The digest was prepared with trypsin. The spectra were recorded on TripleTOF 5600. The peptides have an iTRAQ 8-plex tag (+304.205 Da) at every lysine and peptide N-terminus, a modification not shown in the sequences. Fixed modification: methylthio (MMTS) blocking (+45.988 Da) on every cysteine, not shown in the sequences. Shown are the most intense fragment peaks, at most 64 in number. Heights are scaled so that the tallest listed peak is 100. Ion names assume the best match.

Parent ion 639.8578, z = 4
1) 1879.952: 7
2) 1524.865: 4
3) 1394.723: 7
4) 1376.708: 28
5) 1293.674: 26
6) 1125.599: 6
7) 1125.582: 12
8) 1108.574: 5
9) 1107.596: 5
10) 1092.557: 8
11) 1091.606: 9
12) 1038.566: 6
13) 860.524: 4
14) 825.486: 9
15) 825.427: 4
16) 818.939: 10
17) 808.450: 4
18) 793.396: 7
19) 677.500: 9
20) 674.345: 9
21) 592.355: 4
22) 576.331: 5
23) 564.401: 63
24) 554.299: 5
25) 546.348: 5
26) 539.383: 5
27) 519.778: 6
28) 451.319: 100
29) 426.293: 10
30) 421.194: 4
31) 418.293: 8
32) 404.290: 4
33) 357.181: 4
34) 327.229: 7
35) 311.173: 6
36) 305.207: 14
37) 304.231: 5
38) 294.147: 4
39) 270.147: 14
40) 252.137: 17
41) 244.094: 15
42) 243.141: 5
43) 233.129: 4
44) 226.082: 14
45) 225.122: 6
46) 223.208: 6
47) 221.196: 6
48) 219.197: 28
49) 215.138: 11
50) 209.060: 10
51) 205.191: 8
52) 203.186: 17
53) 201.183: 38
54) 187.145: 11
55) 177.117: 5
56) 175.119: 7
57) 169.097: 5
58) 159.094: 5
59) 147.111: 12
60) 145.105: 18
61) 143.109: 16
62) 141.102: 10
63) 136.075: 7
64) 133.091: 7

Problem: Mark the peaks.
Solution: 451.319 (y1), 564.401 (y2), 1376.708 (b10-H2O), 1293.674 (b9), 252.137 (internal-PAT-H2O), 244.094 (internal-EN), 270.147 (internal-PAT), 226.082 (internal-EN-H2O), 1125.582 (b7), 215.138 (internal-TI), 187.145 (internal-TI-CO), 141.102 (internal-PA-CO), 818.939 (b12 2+), 677.500 (y3), 674.345 (b3-NH3), 1394.723 (b10), 1879.952 (b14), 1038.566 (b6), 519.778 (b6 2+), 1107.596 (b7-H2O), 169.097 (internal-PA), 554.299 (b7-H2O 2+), 576.331 (b2), 1108.574 (b7-NH3)

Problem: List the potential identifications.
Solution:
- DRDVTFSPATIENELIK	99%